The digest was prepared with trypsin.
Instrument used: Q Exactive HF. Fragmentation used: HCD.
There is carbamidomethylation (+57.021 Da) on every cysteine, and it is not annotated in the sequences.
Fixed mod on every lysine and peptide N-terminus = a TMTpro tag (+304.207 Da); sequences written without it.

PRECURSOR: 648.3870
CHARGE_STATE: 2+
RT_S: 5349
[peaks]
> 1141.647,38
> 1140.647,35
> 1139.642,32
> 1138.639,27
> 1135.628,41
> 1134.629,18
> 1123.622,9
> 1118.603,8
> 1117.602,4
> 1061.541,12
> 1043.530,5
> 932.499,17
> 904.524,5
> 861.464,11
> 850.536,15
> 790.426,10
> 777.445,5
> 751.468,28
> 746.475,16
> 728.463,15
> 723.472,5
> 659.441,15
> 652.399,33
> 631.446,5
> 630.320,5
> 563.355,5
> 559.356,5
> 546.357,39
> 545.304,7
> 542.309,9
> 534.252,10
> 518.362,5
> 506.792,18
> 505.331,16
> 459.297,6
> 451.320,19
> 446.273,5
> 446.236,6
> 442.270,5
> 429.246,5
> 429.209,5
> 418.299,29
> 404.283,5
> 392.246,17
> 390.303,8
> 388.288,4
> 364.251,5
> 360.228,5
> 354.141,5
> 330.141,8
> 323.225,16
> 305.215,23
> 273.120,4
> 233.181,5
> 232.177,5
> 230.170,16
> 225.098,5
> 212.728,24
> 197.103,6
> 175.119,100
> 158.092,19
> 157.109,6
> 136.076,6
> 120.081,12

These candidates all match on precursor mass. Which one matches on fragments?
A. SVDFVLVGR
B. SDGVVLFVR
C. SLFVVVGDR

Option C. Count of matched b and y ions: 3 for A, 3 for B and 9 for C.

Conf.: 99%
Fragment annotation: [(120.081, "F immonium"), (157.109, "y_1-H2O"), (158.092, "y_1-NH3"), (175.119, "y_1"), (273.120, "y_2-NH3"), (305.215, "cleaved tag"), (330.141, "y_3-NH3"), (360.228, "LFV internal"), (364.251, "a_1"), (392.246, "b_1"), (429.209, "y_4-NH3"), (446.236, "y_4"), (459.297, "LFVV internal"), (505.331, "b_2"), (545.304, "y_5"), (652.399, "b_3"), (723.472, "a_4"), (751.468, "b_4"), (850.536, "b_5"), (904.524, "y_8")]